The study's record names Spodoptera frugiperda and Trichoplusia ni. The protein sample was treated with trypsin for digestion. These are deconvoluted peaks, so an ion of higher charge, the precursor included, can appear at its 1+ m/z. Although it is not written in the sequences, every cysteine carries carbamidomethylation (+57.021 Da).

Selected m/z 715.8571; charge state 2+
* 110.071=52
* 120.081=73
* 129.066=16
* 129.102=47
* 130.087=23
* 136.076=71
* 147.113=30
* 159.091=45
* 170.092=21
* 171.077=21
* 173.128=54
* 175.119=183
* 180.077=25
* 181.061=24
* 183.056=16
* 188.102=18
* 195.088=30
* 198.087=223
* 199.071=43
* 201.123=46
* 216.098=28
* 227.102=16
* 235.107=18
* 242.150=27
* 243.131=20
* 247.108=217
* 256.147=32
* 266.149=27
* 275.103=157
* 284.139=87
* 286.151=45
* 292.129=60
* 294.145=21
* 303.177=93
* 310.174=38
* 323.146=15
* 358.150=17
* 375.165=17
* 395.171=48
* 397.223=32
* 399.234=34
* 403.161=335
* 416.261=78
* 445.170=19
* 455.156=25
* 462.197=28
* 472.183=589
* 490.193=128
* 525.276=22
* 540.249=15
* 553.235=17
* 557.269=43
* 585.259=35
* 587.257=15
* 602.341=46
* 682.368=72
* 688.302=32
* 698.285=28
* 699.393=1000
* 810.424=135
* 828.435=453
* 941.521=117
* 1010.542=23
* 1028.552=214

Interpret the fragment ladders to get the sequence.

Precursor neutral mass is 1429.700 Da (m/z 715.8571, charge state 2+).

y ladder, read from the C-terminal end, beginning with water plus a proton (19.018):
y1 175.119: +156.101 = R
y2 303.177: +128.058 = Q
y3 416.261: +113.084 = L/I
y4 602.341: +186.080 = W
y5 699.393: +97.052 = P
y6 828.435: +129.042 = E
y7 941.521: +113.086 = L/I
y8 1028.552: +87.031 = S
Intact peptide (MH+) less the final y ion: 402.15 = a gap, not read here

Reading from the N-terminal end, the b series starts at a proton (1.007):
b ion 275.103: +274.096 = a gap, not read here
b ion 403.161: +128.058 = Q
b ion 490.193: +87.032 = S

Reading, N- to C-terminus: [gap 274.096]QSLEPWLQR (unresolved stretches are given as masses). I and L are not distinguished.

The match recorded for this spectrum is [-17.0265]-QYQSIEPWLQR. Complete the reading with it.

274.096 = [-17.0265]-QY (calculated 274.095)
Total: 1429.699 Da calculated, 1429.700 Da from the precursor.

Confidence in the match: 0.99
Fragment matches: 175.119 [y1 +R]; 303.177 [y2 +Q]; 416.261 [y3 +L]; 602.341 [y4 +W]; 699.393 [y5 +P]; 828.435 [y6 +E]; 941.521 [y7 +I]; 1028.552 [y8 +S]; 275.103 [b2 +[-17.0265]-QY]; 403.161 [b3 +Q]; 490.193 [b4 +S]; 286.151 [y2-NH3]; 399.234 [y3-NH3]; 682.368 [y5-NH3]; 810.424 [y6-H2O]; 1010.542 [y8-H2O]; 472.183 [b4-H2O]; 247.108 [a2]; 375.165 [a3]; 462.197 [a4]; 173.128 [int. SI-CO]; 188.102 [int. QS-CO]; 198.087 [int. QS-H2O]; 201.123 [int. SI]; 216.098 [int. QS]; 227.102 [int. EP]; 242.150 [int. LQ]; 243.131 [int. IE]; 256.147 [int. PW-CO]; 284.139 [int. PW]; 292.129 [int. YQ]; 397.223 [int. PWL]; 136.076 [imm. Y]; 159.091 [imm. W]